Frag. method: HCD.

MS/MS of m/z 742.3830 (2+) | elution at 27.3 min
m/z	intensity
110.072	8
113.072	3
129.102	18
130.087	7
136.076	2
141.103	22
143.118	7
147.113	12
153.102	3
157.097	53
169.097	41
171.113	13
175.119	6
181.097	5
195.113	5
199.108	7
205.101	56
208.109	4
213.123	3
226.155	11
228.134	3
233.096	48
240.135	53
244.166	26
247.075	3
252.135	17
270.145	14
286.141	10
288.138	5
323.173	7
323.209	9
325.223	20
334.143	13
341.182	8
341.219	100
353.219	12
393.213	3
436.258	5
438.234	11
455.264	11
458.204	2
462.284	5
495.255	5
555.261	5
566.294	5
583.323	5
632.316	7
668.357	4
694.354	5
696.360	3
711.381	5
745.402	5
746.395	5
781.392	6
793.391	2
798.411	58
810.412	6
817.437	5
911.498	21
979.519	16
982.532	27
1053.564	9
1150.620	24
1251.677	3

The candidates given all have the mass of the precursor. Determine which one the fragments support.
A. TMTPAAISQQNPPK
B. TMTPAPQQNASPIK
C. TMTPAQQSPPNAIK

TMTPAAISQQNPPK, listed as A.

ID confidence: 99%
Peak annotations:
* 341.219 = y3+
* 798.411 = y7+
* 205.101 = a2+
* 240.135 = internal-PAA
* 233.096 = b2+
* 169.097 = internal-PA
* 982.532 = y9+
* 244.166 = y2+
* 1150.620 = y11+
* 141.103 = internal-PA-CO
* 911.498 = y8+
* 129.102 = y1-H2O+
* 252.135 = internal-TPA-H2O
* 270.145 = internal-TPA
* 334.143 = b3+
* 171.113 = internal-TP-CO
* 353.219 = internal-PAAI
* 147.113 = y1+
* 455.264 = y4+
* 438.234 = y4-NH3+
* 226.155 = y2-H2O+
* 323.209 = y3-H2O+
* 1053.564 = y10+
* 341.182 = internal-TPAA
* 130.087 = y1-NH3+
* 199.108 = internal-TP
* 781.392 = y7-NH3+
* 583.323 = y5+
* 694.354 = y6-NH3+
* 566.294 = y5-NH3+
* 555.261 = b6-H2O+
* 195.113 = internal-PP
* 711.381 = y6+
* 181.097 = internal-TP-H2O
* 1251.677 = y12+